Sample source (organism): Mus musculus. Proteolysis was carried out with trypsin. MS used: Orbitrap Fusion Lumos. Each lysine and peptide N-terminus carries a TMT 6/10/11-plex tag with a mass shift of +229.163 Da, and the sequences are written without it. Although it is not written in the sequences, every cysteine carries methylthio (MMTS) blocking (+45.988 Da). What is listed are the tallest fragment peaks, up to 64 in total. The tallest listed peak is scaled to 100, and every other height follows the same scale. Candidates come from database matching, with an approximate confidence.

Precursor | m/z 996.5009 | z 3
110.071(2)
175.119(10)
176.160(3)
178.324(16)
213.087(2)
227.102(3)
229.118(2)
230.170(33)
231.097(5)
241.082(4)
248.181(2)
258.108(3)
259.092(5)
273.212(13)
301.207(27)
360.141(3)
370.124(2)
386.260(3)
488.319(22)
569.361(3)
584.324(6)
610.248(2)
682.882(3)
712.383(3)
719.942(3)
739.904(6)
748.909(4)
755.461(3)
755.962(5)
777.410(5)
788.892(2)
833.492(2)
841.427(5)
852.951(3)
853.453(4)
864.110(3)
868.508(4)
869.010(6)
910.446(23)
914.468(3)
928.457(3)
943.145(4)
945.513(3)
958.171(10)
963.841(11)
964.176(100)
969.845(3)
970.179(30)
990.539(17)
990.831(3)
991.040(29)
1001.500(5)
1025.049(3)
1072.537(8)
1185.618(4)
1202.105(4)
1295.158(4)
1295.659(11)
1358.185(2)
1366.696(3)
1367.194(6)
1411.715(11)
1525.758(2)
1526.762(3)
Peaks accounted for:
110.071  H immonium
175.119  y1+
230.170  whole tag
273.212  a1+
301.207  b1+
488.319  y4+
569.361  int(PKN)
584.324  b4+
682.882  b9-H3PO4++
712.383  b5+
739.904  b10-H3PO4++
777.410  y7+
788.892  b10++
841.427  b6+
852.951  b12-H3PO4++
853.453  b12-H3PO4++ isotope
910.446  b7-H3PO4+
914.468  y8+
963.841  parent-H3PO4+++
990.539  y16++
990.831  parent-NH3+++
991.040  y16++ isotope
1001.500  y9+
1025.049  y17-H3PO4++
1072.537  y10+
1185.618  y11+
1295.158  y22-H3PO4++
1295.659  y22-H3PO4++ isotope
1411.715  y13+
1525.758  y14+
1526.762  y14+ isotope
Top candidate: APGEQES[Phospho]PKNPEIASHSSDSLLR (0.99)
Modifications: phosphorylation on S7
Theoretical neutral mass: 2986.4803 Da
Order not shown by the fragments: P2-E4, P8-K9, P11-E12, S17-D19, S20-L22